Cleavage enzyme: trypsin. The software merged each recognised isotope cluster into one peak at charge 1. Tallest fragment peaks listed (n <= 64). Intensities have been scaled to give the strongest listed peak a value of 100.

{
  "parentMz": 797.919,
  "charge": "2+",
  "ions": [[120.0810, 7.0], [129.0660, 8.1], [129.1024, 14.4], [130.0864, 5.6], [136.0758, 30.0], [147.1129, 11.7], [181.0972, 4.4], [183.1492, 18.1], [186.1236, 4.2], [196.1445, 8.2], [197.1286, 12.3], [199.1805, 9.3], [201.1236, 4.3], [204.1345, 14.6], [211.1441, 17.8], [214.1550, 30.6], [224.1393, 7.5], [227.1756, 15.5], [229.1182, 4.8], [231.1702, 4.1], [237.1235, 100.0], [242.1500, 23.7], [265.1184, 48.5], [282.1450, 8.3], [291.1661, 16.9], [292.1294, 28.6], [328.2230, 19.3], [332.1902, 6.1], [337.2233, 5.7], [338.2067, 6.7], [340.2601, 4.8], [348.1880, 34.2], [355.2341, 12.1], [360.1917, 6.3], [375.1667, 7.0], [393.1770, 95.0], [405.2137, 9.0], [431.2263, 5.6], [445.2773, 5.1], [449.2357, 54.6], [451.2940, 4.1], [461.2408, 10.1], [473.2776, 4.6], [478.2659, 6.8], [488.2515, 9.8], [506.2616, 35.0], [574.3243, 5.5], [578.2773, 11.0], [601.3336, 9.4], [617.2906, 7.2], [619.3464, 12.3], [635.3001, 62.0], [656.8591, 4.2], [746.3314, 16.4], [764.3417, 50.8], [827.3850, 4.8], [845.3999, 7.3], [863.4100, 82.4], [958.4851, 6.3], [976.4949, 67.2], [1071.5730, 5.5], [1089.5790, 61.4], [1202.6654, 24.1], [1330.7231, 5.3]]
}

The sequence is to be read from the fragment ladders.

Precursor m/z 797.919 at 2+ works out to 1593.823 Da neutral mass.

In the y series, reading runs from the C-terminus and begins at water plus a proton (19.018):
y1 147.1129: +128.0951 = K
y2 204.1345: +57.0216 = G
y3 291.1661: +87.0316 = S
y4 348.1880: +57.0219 = G
y5 449.2357: +101.0477 = T
y6 578.2773: +129.0416 = E
y7 635.3001: +57.0228 = G
y8 764.3417: +129.0416 = E
y9 863.4100: +99.0683 = V
y10 976.4949: +113.0849 = L/I
y11 1089.5790: +113.0841 = L/I
y12 1202.6654: +113.0864 = L/I
y13 1330.7231: +128.0577 = Q
From the last y ion up to MH+: 264.11 = a gap that could be T + Y

b series, read from the N-terminus, starting from a proton (1.007):
b2 265.1184: +264.1111 = a gap that could be T + Y
b3 393.1770: +128.0586 = Q
b4 506.2616: +113.0846 = L/I
b5 619.3464: +113.0848 = L/I

Reading, N- to C-terminus: [264.1111 Da]QLLLVEGETGSGK (unresolved stretches are given as masses). Leu and Ile weigh the same, so both are written L.

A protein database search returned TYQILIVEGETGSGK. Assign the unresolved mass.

TY accounts for the 264.1111 gap (calc. 264.111).
Calculated mass 1593.825 Da; observed 1593.823 Da.

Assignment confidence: secure, 99%
Annotation: 237.1235 a2 | 393.1770 b3 | 863.4100 y9 | 976.4949 y10 | 635.3001 y7 | 1089.5790 y11 | 449.2357 y5 | 764.3417 y8 | 265.1184 b2 | 506.2616 b4 | 348.1880 y4 | 214.1550 internal QI-CO | 136.0758 imm(Y) | 292.1294 internal YQ | 1202.6654 y12 | 242.1500 internal QI | 291.1661 y3 | 746.3314 y8-H2O | 227.1756 internal IL | 204.1345 y2 | 129.1024 y1-H2O | 619.3464 b5 | 355.2341 internal QIL | 147.1129 y1 | 578.2773 y6 | 488.2515 b4-H2O | 601.3336 b5-H2O | 199.1805 internal IL-CO | 405.2137 internal YQI | 845.3999 y9-H2O | 617.2906 y7-H2O | 375.1667 b3-H2O | 478.2659 a4 | 958.4851 y10-H2O | 130.0864 y1-NH3 | 431.2263 y5-H2O | 1071.5730 y11-H2O | 1330.7231 y13 | 229.1182 internal VE | 340.2601 internal ILI | 201.1236 internal VE-CO | 656.8591 y13-H2O 2+ | 186.1236 y2-H2O